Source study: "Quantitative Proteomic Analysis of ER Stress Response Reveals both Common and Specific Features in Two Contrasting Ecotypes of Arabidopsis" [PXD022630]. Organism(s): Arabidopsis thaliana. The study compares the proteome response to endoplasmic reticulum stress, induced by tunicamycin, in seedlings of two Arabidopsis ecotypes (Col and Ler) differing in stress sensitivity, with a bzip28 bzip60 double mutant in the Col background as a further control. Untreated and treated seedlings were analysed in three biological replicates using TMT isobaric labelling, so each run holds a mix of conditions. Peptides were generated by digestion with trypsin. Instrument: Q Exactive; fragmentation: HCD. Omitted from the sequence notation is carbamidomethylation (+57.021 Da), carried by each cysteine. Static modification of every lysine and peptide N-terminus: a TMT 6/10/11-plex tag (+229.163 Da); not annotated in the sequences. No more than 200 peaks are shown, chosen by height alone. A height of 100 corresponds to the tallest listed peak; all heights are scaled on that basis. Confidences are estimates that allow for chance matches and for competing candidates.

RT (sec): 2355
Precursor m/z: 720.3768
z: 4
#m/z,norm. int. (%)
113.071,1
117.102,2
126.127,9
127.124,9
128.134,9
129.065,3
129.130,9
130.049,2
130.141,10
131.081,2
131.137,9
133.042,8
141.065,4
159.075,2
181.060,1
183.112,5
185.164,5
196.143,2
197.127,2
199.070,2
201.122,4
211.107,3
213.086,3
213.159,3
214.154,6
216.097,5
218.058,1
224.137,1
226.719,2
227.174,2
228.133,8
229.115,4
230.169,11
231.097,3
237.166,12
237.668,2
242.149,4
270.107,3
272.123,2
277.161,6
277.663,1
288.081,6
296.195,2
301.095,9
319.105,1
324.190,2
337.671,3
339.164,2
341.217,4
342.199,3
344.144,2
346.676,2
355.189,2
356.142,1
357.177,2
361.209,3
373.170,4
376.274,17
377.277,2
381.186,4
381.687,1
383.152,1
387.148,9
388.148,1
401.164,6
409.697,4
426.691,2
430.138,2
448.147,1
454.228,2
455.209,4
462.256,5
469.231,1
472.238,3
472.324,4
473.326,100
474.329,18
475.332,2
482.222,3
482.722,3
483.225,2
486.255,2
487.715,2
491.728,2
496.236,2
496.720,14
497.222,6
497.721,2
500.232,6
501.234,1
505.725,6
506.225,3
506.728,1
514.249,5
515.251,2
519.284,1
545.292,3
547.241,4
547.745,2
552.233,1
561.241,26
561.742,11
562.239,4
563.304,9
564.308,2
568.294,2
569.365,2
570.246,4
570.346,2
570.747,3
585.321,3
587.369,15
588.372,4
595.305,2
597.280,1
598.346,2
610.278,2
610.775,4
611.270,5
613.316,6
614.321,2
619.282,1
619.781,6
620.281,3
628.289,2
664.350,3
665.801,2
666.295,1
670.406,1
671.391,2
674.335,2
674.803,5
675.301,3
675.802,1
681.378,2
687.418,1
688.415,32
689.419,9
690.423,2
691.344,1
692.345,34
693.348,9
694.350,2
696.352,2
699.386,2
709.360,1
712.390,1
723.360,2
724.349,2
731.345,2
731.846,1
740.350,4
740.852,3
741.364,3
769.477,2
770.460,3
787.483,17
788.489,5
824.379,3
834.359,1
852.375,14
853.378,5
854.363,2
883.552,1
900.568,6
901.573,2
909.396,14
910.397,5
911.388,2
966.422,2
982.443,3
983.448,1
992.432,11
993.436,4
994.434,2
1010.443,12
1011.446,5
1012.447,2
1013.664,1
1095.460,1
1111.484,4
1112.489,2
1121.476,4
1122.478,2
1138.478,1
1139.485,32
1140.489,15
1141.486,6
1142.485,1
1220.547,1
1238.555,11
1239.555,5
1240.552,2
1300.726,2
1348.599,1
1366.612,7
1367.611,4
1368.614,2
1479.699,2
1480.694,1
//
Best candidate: MTTECGTEVQIVGDDLLVTNPK
ID confidence: very high
Lower-ranked matches: nothing close
PTMs: only the fixed ones
Chemical formula: C117[13C]8H210N28[15N]2O42S2
Theoretical neutral mass: 2877.4869 Da
Mass error: -3.1 ppm
Explained intensity: 71%
Backbone bonds with an ion: 18 of 21
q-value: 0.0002
Residues whose order the peaks leave open: G13-L16
Labelled peaks: 376.274 is y1, 473.326 is y2, 237.166 is y2++, 587.369 is y3, 688.415 is y4, 787.483 is y5, 900.568 is y6, 1300.726 is y10, 361.209 is b1, 462.256 is b2, 563.304 is b3, 692.345 is b4, 852.375 is b5, 909.396 is b6, 1010.443 is b7, 1139.485 is b8, 1238.555 is b9, 1366.612 is b10, 1479.699 is b11, 569.365 is y3-H2O, 570.346 is y3-NH3, 670.406 is y4-H2O, 671.391 is y4-NH3, 769.477 is y5-H2O, 770.460 is y5-NH3, 545.292 is b3-H2O, 674.335 is b4-H2O, 834.359 is b5-H2O, 992.432 is b7-H2O, 1121.476 is b8-H2O, 1220.547 is b9-H2O, 1348.599 is b10-H2O, 664.350 is a4, 824.379 is a5, 982.443 is a7, 1111.484 is a8, 131.081 is internal GT-CO, 141.065 is internal GT-H2O, 159.075 is internal GT, 183.112 is internal VT-H2O, 185.164 is internal IV-CO, 201.122 is internal VT, 211.107 is internal EV-H2O, 213.086 is internal TE-H2O, 213.159 is internal IV, 214.154 is internal QI-CO, 216.097 is internal TN, 218.058 is internal CG, 227.174 is internal LL, 228.133 is internal VQ, 229.115 is internal EV, 231.097 is internal TE, 242.149 is internal QI, 272.123 is internal VGD, 288.081 is internal GDD, 301.095 is internal CGT-H2O, 319.105 is internal CGT, 339.164 is internal EVQ-H2O, 341.217 is internal VQI, 342.199 is internal DLL, 344.144 is internal DDL, 357.177 is internal EVQ, 387.148 is internal VGDD, 401.164 is internal GDDL, 448.147 is internal TECG, 133.042 is imm. C(cam), 230.169 is whole tag, 126.127 is tag reporter, 127.124 is tag reporter, 128.134 is tag reporter, 129.130 is tag reporter, 130.141 is tag reporter, 131.137 is tag reporter, 237.668 is y2++ 13C, 377.277 is y1 13C, 388.148 is internal VGDD 13C, 474.329 is y2 13C, 475.332 is y2 13C2, 564.308 is b3 13C, 588.372 is y3 13C, 689.419 is y4 13C, 690.423 is y4 13C2, 693.348 is b4 13C, 694.350 is b4 13C2, 788.489 is y5 13C, 853.378 is b5 13C, 901.573 is y6 13C, 910.397 is b6 13C, 911.388 is b6 13C2, 983.448 is a7 13C, 993.436 is b7-H2O 13C, 994.434 is b7-H2O 13C2, 1011.446 is b7 13C, 1012.447 is b7 13C2, 1112.489 is a8 13C, 1122.478 is b8-H2O 13C, 1140.489 is b8 13C, 1141.486 is b8 13C2, 1142.485 is b8 13C3, 1239.555 is b9 13C, 1240.552 is b9 13C2, 1367.611 is b10 13C, 1368.614 is b10 13C2, 1480.694 is b11 13C